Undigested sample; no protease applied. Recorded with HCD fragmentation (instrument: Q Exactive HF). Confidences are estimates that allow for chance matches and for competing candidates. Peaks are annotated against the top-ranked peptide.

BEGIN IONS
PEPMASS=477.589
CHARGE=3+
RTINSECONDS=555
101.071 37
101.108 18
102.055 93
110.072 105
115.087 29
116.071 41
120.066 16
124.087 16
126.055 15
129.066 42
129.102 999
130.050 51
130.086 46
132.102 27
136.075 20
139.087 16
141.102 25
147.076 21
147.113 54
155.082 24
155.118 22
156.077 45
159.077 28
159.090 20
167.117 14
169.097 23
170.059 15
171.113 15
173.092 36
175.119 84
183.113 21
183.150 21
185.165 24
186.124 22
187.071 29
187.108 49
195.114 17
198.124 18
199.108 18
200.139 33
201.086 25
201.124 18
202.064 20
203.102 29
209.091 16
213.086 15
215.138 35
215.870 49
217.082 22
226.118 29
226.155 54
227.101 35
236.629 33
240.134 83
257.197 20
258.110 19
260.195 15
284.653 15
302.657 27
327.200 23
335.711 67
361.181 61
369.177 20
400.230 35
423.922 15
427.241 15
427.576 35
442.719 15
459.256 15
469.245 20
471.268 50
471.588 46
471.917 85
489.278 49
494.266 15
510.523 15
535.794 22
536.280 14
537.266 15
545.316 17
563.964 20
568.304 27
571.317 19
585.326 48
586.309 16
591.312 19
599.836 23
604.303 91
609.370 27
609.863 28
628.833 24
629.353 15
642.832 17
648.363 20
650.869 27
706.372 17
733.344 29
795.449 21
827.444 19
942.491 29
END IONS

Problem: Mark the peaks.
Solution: {"y1+ +R": 175.119, "y3+ +AD": 361.181, "y4+ +K": 489.278, "y5+ +D": 604.303, "y5++": 302.657, "y6+ +E": 733.344, "b4+": 585.326, "b6+ +IE": 827.444, "b7+ +D": 942.491, "b8++ +K": 535.794, "b9++ +A": 571.317, "b10++ +D": 628.833, "y4-H2O+": 471.268, "y4-NH3++": 236.629, "y9-NH3++": 536.280, "b4-NH3+": 568.304, "b4-NH3++": 284.653, "precursor-H2O+++": 471.588, "precursor-NH3+++": 471.917, "immonium K": 101.108, "immonium E": 102.055, "immonium W": 159.090}

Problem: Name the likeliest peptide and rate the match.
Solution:
1) WRKNIEDKADR: 99%

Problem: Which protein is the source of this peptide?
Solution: Troponin I (B9VJM2), residues 154 to 164.